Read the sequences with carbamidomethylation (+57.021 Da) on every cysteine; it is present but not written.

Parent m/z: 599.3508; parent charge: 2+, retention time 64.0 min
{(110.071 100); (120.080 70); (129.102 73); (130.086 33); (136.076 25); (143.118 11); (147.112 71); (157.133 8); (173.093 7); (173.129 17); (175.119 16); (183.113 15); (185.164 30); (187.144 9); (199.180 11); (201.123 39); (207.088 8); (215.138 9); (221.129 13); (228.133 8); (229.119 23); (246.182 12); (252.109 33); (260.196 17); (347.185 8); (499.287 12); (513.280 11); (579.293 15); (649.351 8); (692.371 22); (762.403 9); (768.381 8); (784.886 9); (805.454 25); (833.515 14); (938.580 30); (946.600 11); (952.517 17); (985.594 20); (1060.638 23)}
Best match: HNIVDILFVK (0.99)
Modified residues: none
Precursor error: -3.9 ppm
Explained intensity: 66%
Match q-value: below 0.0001
Order taken from the database: V4-D5
Assigned peaks: 110.071 -> Imm-H; 120.080 -> Imm-F; 129.102 -> y1-H2O; 130.086 -> y1-NH3; 147.112 -> y1; 201.123 -> int. DI-CO; 228.133 -> int. NI; 229.119 -> int. DI; 246.182 -> y2; 252.109 -> b2; 347.185 -> b3-H2O; 579.293 -> b5; 692.371 -> b6; 805.454 -> b7; 833.515 -> y7; 946.600 -> y8; 952.517 -> b8; 1060.638 -> y9

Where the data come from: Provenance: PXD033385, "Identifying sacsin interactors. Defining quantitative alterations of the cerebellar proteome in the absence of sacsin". Organisms in this study: Homo sapiens and Mus musculus. The sample: strain: C57BL/6; material: cerebellum; genotype: Sacs knockout; extract: whole tissue lysate (8 M urea); method: Orbitrap Exploris 480. Digested with trypsin. Peptides were fragmented with HCD.